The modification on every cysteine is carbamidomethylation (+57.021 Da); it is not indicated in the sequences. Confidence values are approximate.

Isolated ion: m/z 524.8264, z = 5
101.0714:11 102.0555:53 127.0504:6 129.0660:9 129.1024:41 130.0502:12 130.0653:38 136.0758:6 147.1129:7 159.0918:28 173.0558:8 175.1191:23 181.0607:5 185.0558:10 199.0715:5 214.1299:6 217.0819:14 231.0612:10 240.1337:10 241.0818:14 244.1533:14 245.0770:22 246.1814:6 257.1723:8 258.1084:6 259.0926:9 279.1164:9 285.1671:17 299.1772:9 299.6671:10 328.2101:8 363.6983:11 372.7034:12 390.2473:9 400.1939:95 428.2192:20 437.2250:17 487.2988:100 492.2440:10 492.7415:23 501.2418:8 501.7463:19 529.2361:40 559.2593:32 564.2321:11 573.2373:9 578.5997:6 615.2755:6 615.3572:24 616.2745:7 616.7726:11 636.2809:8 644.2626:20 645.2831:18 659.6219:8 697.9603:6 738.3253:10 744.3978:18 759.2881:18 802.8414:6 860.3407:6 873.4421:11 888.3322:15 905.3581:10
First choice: RGADEDDEKEWGDDEEEQPSKR 99%
PTMs: none | Molecular formula: C105H158N32O47 | Monoisotopic mass: 2619.0957 Da | Precursor mass error: -0.0 ppm | Explained intensity: 81% | Protein: Spliceosome associated factor 3, U4/U6 recycling protein (SART3, Q15020) | Residues: 623-644 | Organism: Homo sapiens | Order not fixed by the main ion series: R1-G2, S20-K21
Peak annotations: immonium Q 101.0714, immonium E 102.0555, internal GA 129.0660, immonium W 159.0918, internal GD 173.0558, y1 175.1191, b2 214.1299, internal DE-CO 217.0819, internal DD 231.0612, internal EE-H2O 241.0818, y4^2 244.1533, internal DE 245.0770, a3 257.1723, internal EQ 258.1084, internal EE 259.0926, b3 285.1671, y5-H2O^2 299.1772, y5-NH3^2 299.6671, y6-H2O^2 363.6983, y6^2 372.7034, y3 390.2473, b4 400.1939, y7-H2O^2 428.2192, y7^2 437.2250, y4 487.2988, y8-H2O^2 492.7415, a5 501.2418, y8^2 501.7463, b5 529.2361, y9^2 559.2593, b10-H2O^2 564.2321, b10^2 573.2373, y5 615.3572, y10^2 616.7726, y11-H2O^2 636.2809, b6 644.2626, y11^2 645.2831, y16^3 659.6219, y17^3 697.9603, y12^2 738.3253, y6 744.3978, b7 759.2881, y13^2 802.8414, a8 860.3407, y7 873.4421, b8 888.3322

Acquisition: The material is from Homo sapiens. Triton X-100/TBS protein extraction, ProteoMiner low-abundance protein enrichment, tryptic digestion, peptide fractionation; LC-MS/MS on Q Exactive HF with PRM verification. Sample details: material: bladder tissue; method: LC-MS/MS, Q Exactive HF. Protein digestion was performed with trypsin. Precursor fragmentation: HCD.